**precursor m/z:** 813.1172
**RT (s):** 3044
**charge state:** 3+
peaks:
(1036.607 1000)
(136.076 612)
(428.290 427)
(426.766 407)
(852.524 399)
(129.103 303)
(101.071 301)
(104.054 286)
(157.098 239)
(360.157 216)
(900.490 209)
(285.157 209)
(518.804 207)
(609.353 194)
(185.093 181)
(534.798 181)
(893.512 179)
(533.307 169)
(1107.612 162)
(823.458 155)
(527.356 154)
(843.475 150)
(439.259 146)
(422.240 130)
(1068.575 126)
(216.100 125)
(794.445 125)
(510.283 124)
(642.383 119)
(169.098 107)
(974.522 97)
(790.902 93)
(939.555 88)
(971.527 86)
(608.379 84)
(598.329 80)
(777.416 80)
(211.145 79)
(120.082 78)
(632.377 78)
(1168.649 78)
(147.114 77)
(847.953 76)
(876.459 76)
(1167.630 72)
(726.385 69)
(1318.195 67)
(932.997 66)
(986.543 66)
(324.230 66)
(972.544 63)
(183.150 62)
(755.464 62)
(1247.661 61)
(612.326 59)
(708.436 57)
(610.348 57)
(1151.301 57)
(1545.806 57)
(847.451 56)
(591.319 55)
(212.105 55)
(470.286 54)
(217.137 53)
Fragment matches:
m/z 147.114: y1
m/z 428.290: y4
m/z 527.356: y5
m/z 642.383: y6
m/z 755.464: y7
m/z 852.524: y8
m/z 426.766: y8 2+
m/z 939.555: y9
m/z 470.286: y9 2+
m/z 1036.607: y10
m/z 518.804: y10 2+
m/z 1167.630: y11
m/z 157.098: b2
m/z 285.157: b3
m/z 608.379: b6
m/z 794.445: b8
m/z 893.512: b9
m/z 1107.612: b11
m/z 1068.575: y20-NH3 2+
m/z 777.416: b8-NH3
m/z 129.103: a2
m/z 169.098: int PA
m/z 183.150: int PL-CO
m/z 185.093: int PS
m/z 211.145: int PL
m/z 324.230: int PLL
m/z 439.259: int PLLD
m/z 101.071: Imm-Q
m/z 104.054: Imm-M
m/z 136.076: Imm-Y
Putative peptide: GVQPLLDAVVDYMPSPLDVPAIK
Posterior probability: 90%
Competing matches: -
Mods: none
Theoretical neutral mass: 2436.2974 Da
Intensity explained: 66%
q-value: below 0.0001
Protein: Elongation factor G (fusA, A0A8S0W1Y7)
Position in protein: 266-288
Taxon: Acididesulfobacillus acetoxydans
Observed mass: 2436.330 Da
Residues the ladder does not order: G1-V2, P4-L6, D7-A8, V10-D11, P20-I22
Apparently also in the isolation window: SKGLSGKDAEHILDEIGITVNKNTIPFDPAGPNVTSGIR (5+, m/z 813.04): y5 533.307, y6 632.377, y8 843.475, y9 900.490, y10 971.527

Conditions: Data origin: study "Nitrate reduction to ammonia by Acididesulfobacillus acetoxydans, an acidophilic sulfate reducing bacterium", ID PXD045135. Source organism: Acididesulfobacillus acetoxydans. The proteins underwent trypsin digestion. Tandem mass spectra were obtained on Orbitrap Exploris 480 by means of HCD fragmentation.